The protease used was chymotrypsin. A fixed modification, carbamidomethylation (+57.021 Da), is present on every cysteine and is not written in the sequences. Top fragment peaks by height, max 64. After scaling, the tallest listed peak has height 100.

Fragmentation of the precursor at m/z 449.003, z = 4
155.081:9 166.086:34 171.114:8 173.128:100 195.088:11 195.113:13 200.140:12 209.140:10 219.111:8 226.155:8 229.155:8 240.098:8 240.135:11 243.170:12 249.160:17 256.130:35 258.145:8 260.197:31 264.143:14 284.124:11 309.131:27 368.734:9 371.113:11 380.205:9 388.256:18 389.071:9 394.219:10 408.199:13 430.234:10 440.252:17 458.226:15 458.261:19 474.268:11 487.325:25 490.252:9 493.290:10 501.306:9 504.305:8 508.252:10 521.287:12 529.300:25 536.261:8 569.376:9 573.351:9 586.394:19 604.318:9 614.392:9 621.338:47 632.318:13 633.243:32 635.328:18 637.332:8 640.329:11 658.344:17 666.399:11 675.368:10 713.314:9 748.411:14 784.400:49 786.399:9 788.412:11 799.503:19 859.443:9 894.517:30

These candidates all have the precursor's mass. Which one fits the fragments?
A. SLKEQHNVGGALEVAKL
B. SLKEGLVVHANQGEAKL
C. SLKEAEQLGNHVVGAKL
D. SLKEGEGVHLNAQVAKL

It's C: SLKEAEQLGNHVVGAKL. In terms of matched b and y ions, the counts are 2 for A, 4 for B, 10 for C and 3 for D.

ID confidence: confident
Fragment assignments:
mz,ion
173.128,a2
243.170,y2-NH3
260.197,y2
309.131,int. GNH
388.256,y4
408.199,int. GNHV
440.252,b4-H2O
458.226,int. KEAE
458.261,b4
487.325,y5
501.306,a5
504.305,y10²⁺
529.300,b5
586.394,y6
640.329,b6-H2O
658.344,b6
786.399,b7
894.517,y9